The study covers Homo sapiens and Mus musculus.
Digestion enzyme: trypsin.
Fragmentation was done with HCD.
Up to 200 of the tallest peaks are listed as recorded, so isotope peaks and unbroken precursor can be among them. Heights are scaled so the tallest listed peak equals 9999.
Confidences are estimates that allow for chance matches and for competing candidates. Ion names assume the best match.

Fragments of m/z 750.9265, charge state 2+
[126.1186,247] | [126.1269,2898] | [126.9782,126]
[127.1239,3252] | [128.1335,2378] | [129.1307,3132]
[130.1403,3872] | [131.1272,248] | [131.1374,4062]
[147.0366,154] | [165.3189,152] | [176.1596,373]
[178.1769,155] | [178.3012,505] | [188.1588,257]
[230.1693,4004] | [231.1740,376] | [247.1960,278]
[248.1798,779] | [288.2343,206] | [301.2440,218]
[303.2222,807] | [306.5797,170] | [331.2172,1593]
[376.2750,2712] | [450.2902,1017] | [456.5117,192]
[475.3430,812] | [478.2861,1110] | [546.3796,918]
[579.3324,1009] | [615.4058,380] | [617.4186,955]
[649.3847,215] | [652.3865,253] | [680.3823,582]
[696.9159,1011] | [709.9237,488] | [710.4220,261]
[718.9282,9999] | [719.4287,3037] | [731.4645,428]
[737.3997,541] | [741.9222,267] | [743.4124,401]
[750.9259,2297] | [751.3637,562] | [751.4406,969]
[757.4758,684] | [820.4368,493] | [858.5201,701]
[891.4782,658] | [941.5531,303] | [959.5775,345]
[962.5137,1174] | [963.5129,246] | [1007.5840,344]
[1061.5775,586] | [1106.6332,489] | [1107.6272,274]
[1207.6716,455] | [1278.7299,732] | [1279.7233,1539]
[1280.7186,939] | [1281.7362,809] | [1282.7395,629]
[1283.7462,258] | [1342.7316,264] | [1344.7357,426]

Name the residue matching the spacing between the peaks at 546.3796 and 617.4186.
Observed 71.0390, residue mass 71.0371, matched to alanine (A).

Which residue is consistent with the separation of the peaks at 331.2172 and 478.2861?
For a gap of 147.0689, the match is phenylalanine (F), with residue mass 147.0684.

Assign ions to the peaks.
[(126.1186, "reporter ion"), (126.1269, "reporter ion"), (127.1239, "reporter ion"), (128.1335, "reporter ion"), (129.1307, "reporter ion"), (130.1403, "reporter ion"), (131.1374, "reporter ion"), (230.1693, "cleaved tag"), (231.1740, "cleaved tag 13C"), (303.2222, "a1"), (331.2172, "b1"), (376.2750, "y1"), (450.2902, "a2"), (475.3430, "y2"), (478.2861, "b2"), (546.3796, "y3"), (579.3324, "b3"), (617.4186, "y4"), (652.3865, "a4"), (680.3823, "b4"), (718.9282, "precursor-CH4SO++"), (719.4287, "precursor-CH4SO++ 13C"), (737.3997, "b5"), (741.9222, "precursor-H2O++"), (750.9259, "precursor++"), (757.4758, "y6-CH4SO"), (820.4368, "b6-CH4SO"), (858.5201, "y7-CH4SO"), (891.4782, "b7-CH4SO"), (962.5137, "b8-CH4SO"), (963.5129, "b8-CH4SO 13C"), (1061.5775, "b9-CH4SO"), (1106.6332, "y9-CH4SO"), (1107.6272, "y9-CH4SO 13C")]

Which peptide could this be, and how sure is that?
[TMT6plex]-TFTTGM[Oxidation]AAVK[TMT6plex] - 99%